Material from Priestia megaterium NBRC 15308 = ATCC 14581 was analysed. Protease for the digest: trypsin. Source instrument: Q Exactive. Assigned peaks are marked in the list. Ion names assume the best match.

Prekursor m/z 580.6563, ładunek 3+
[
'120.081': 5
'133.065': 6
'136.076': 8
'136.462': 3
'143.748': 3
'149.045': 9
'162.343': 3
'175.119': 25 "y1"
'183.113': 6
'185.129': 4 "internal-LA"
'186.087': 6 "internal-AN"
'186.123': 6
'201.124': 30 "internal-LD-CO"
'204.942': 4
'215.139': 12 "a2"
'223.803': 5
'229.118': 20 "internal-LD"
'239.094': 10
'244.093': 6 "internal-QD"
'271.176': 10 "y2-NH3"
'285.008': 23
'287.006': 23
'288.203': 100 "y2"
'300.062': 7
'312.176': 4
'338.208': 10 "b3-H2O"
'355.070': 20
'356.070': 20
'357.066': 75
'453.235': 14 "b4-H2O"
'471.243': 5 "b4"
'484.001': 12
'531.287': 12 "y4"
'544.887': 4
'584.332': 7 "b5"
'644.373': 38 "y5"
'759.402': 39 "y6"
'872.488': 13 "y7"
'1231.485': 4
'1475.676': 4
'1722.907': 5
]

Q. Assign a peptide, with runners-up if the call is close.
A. ELLDLANVLDIQDLR
Chance of being right: 0.99
Other contenders: none found

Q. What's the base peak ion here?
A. The m/z 288.203 peak is y2, meaning the last 2 residues (LR), charge 1+.

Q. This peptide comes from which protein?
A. Bacillithiol biosynthesis deacetylase BshB2 (bshB2, A0A0B6AYS9), residues 65 to 79.